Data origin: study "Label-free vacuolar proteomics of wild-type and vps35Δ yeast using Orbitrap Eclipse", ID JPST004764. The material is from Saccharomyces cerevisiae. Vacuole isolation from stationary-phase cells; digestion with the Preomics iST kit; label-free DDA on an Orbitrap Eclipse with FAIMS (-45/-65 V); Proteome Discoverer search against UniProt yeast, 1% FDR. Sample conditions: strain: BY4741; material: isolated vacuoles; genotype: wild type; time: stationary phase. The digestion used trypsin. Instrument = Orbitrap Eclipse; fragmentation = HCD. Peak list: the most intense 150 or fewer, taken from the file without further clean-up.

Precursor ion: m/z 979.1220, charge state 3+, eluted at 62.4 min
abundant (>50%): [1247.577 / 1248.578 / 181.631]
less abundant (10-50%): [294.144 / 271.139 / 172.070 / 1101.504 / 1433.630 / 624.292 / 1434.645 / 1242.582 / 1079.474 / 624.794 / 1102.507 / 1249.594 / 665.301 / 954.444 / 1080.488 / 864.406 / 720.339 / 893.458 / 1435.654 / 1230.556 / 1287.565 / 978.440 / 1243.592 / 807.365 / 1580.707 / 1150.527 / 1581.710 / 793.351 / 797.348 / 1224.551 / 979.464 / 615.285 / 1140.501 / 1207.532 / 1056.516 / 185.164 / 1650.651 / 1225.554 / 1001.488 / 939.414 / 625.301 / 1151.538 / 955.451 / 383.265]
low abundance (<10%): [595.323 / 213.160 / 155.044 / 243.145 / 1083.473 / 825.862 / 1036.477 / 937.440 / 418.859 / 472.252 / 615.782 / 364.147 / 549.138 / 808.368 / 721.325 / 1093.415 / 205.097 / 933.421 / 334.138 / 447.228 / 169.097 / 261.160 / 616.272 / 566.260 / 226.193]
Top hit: GNVFTDYSTGSILFGEPATNAQHSFFQ
Estimated probability: 99%
Mods: none
Formula: C133H187N33O43
Error: -0.6 ppm
Intensity explained: 60%
Cleavages seen: 13 of 26
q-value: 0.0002
Protein match: Glucose-6-phosphate isomerase (PGI1, P12709)
Residues: 376-402
Taxon: Saccharomyces cerevisiae
Measured neutral mass: 2934.344 Da
Assigned peaks: 294.144 y2, 665.301 y5, 793.351 y6, 864.406 y7, 1079.474 y9, 1150.527 y10, 1247.577 y11, 624.292 y11 2+, 1433.630 y13, 1580.707 y14, 172.070 b2, 271.139 b3, 797.348 b7, 1242.582 b12, 1230.556 y11-NH3, 615.285 y11-H2O 2+, 155.044 b2-NH3, 616.272 b6-H2O, 1224.551 b12-H2O, 243.145 a3, 169.097 internal PA, 205.097 internal FG, 261.160 internal LF, 334.138 internal FGE, 364.147 internal FTD, 615.782 y11-H2O 2+ isotope, 624.794 y11 2+ isotope, 625.301 y11 2+ 2nd isotope, 1151.538 y10 isotope, 1225.554 b12-H2O isotope, 1243.592 b12 isotope, 1248.578 y11 isotope, 1434.645 y13 isotope, 1435.654 y13 2nd isotope, 1581.710 y14 isotope